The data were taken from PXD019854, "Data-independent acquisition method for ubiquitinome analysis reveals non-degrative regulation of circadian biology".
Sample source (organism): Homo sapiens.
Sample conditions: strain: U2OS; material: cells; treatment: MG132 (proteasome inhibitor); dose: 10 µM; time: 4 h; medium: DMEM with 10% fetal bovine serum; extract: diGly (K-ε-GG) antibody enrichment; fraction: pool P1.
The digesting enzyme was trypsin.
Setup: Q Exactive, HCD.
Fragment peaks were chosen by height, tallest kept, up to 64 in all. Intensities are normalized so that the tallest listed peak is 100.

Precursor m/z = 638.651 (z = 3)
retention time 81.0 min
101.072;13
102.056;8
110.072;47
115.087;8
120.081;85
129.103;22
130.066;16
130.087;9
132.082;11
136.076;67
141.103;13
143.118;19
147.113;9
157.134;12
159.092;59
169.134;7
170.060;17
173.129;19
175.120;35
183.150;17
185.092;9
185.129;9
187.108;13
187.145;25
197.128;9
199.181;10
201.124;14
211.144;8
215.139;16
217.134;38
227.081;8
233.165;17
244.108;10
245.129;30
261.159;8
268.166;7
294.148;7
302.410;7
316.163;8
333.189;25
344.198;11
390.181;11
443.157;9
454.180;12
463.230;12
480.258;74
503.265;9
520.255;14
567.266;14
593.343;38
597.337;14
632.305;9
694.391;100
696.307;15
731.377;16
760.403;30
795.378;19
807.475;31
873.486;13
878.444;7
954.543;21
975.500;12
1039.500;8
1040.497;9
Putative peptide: WGTDEEK[GG]FITIFGTR
Posterior probability: 99%
Runners-up: nothing close
Mods: a diglycine remnant of ubiquitin on K7
Molecular formula: C87H128N22O27
Monoisotopic mass: 1912.9319 Da
Matched intensity: 40%
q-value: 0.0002
Source protein: Annexin A5 (ANXA5, P08758)
Location: 187-201
Protein's organism: Homo sapiens
Neutral mass: 1912.931 Da
Explained peaks: 102.056 [imm E]; 120.081 [imm F]; 159.092 [imm W]; 175.120 [y1]; 244.108 [b2]; 316.163 [y3-NH3]; 333.189 [y3]; 463.230 [y4-NH3]; 480.258 [y4]; 593.343 [y5]; 694.391 [y6]; 807.475 [y7]; 954.543 [y8]